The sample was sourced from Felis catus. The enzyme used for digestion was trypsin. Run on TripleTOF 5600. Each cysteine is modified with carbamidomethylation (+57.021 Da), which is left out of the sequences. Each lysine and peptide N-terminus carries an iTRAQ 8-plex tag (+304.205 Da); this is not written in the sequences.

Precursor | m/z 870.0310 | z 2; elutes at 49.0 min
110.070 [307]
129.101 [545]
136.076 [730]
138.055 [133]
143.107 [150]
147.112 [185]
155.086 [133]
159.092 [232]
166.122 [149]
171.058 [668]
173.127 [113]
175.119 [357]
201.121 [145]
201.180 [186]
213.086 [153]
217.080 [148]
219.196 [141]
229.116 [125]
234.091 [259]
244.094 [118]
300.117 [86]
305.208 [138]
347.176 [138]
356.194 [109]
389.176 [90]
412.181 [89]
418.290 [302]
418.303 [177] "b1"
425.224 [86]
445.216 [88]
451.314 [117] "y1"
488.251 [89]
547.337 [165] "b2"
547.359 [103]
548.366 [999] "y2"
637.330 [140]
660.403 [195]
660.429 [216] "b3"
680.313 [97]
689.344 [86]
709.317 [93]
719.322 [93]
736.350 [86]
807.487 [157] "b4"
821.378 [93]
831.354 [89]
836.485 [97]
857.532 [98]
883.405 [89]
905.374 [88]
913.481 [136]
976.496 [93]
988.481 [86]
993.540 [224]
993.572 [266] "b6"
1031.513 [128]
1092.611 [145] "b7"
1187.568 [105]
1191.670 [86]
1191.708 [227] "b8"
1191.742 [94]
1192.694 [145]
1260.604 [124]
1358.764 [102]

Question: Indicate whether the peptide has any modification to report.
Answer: None.

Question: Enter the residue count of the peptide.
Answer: The peptide is 10 residues long.

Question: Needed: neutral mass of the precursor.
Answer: Multiplying (m/z − 1.00728) by 2 gives a neutral mass of 1738.047 Da.

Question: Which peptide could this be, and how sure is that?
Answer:
* IELFADVVPK, 0.99

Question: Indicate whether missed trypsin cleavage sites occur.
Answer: None.